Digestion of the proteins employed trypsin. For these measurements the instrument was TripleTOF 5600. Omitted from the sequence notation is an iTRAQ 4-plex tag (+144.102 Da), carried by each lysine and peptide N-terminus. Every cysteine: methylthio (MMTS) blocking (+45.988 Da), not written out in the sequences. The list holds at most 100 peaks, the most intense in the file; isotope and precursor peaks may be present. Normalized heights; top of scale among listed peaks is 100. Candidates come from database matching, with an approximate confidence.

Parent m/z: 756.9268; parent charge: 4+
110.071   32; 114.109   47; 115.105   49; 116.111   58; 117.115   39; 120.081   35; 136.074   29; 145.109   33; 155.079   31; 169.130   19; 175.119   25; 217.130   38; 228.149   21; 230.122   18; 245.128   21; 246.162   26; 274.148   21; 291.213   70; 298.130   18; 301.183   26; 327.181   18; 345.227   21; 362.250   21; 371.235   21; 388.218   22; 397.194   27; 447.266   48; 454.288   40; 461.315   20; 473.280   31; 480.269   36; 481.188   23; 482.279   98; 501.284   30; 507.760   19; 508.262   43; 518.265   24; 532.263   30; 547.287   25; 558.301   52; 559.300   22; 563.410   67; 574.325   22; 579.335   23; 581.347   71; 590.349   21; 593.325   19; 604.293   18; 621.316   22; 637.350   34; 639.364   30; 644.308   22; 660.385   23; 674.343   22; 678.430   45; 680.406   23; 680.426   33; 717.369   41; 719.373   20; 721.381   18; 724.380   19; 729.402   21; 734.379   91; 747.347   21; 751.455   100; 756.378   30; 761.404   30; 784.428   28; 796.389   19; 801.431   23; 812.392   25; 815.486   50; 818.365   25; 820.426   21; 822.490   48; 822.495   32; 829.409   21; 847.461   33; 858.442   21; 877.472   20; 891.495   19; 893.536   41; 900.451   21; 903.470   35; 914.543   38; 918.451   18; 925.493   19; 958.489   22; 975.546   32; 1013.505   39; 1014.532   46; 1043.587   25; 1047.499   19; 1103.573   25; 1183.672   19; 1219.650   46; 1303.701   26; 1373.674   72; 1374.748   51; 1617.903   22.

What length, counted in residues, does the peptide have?
24 residues.

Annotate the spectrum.
110.071 imm H, 114.109 tag reporter, 115.105 tag reporter, 116.111 tag reporter, 117.115 tag reporter, 120.081 imm F, 145.109 whole tag, 291.213 y1, 345.227 b2, 447.266 b8(2+), 454.288 a3, 482.279 b3, 563.410 y2, 581.347 b4, 639.364 y8(2+), 678.430 y3, 680.426 b5, 751.455 b6, 761.404 y10(2+), 801.431 y11-17(2+), 815.486 y4, 822.495 b7, 893.536 b8, 903.470 y13-17(2+), 914.543 y5, 1043.587 y6, 1374.748 y9

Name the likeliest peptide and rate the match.
TVHVVAAAVLPGFPFPSFEVHDKK
Estimated confidence: 99%

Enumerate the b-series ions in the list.
b2, b3, b4, b5, b6, b7 and b8.

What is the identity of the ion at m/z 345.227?
m/z 345.227, ion b2, the first 2 residues (TV), charge 1+.

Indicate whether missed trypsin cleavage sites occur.
The missed-cleavage count is 1, with no cut after K23.

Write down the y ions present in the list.
y1, y2, y3, y4, y5, y6, y8, y9 and y10.